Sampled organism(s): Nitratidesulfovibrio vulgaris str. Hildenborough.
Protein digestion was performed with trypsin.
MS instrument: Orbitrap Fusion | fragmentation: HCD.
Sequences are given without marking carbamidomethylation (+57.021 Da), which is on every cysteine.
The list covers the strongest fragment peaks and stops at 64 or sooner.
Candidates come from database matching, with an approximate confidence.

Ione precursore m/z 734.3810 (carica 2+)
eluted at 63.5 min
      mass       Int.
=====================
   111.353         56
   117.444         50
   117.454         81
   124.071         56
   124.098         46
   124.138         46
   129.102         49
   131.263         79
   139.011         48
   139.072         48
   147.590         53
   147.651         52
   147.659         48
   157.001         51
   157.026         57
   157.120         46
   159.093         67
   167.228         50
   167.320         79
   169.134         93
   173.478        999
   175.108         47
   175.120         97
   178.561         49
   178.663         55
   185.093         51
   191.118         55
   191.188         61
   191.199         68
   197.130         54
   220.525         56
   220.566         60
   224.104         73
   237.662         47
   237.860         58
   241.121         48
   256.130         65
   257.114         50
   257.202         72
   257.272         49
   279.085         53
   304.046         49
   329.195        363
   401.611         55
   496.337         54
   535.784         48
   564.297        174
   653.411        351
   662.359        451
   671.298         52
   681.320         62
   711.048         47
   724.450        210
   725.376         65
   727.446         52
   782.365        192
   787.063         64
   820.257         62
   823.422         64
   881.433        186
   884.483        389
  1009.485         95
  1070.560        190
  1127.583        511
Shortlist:
1. GSPVGWCAPVKPGR (confidence 0.99)
Error: +1.5 ppm | Share of listed intensity explained: 46% | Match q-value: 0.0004 | Residues the ladder does not order: G1-S2, P3-V4, P9-K11, P12-G13
Peak labels:
159.093  imm(W)
169.134  PV-28 internal
175.120  y1
185.093  SP internal
197.130  PV internal
224.104  b3-18
329.195  y3
535.784  y9(2+)
564.297  y10(2+)
653.411  y6
662.359  y12(2+)
671.298  PVGWCA internal
724.450  y7
725.376  prec-18(2+)
884.483  y8
1070.560  y9
1127.583  y10